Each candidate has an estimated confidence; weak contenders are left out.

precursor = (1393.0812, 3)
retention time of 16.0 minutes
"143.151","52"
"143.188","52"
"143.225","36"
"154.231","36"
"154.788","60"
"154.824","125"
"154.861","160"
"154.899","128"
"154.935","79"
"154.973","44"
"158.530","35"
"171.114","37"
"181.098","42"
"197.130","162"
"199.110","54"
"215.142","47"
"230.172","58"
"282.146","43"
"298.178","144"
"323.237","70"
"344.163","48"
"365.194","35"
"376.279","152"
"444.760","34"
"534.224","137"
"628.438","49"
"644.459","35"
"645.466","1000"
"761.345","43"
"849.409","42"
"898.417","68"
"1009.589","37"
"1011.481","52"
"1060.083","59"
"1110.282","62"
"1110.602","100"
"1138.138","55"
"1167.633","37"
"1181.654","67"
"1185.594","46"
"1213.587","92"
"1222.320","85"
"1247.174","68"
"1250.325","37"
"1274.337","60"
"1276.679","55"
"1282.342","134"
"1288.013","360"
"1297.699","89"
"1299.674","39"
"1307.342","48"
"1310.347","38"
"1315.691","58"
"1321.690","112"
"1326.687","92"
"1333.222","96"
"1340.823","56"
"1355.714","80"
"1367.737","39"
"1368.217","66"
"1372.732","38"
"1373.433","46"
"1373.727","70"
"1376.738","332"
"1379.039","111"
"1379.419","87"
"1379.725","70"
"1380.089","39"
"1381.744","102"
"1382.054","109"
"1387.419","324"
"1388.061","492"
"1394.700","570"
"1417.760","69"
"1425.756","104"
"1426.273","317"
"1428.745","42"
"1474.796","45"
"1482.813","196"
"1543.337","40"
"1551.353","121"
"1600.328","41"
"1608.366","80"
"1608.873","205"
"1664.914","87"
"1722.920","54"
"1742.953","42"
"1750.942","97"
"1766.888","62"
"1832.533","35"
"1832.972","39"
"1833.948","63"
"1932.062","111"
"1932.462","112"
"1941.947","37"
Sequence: LTTPTYGDLNHLVSATMSGVTTC[Carbamidomethyl]LRFPGQLNADLRK[TMT6plex]
Est. probability: 90%
Mass error: +13.3 ppm
Matched intensity: 55%
Residues whose order the peaks leave open: L1-T2, P4-Y6, G7-D8, G19-V20, T22-D33, L34-R35
Fragment annotation:
171.114	int TP-CO
181.098	int TP-H2O
197.130	b2-H2O+
199.110	int TP
215.142	b2+
230.172	whole tag
298.178	b3-H2O+
323.237	y3++
365.194	int LNH
376.279	y1+
534.224	int PTYGD
628.438	y3-NH3+
645.466	y3+
849.409	b8+
1009.589	y15++
1060.083	y16++
1138.138	y18++
1181.654	y19++
1185.594	a11+
1213.587	b11+
1247.174	y20++
1288.013	y33+++
1297.699	y21++
1321.690	y34+++
1326.687	b12+
1333.222	y22++
1367.737	y23-H2O++
1368.217	y23-NH3++
1376.738	y23++
1387.419	p-NH3+++
1417.760	y24-NH3++
1425.756	b13+
1426.273	y24++
1482.813	y25++
1551.353	y26++
1608.366	y27++
1608.873	y27++ isotope
1664.914	y28++
1750.942	y30++
1766.888	b33++
1941.947	b19-H2O+

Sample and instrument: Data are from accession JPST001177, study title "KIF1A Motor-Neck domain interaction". Source organism: Sus scrofa. Cleaved with trypsin. Instrument and fragmentation method: LTQ Orbitrap Velos, HCD.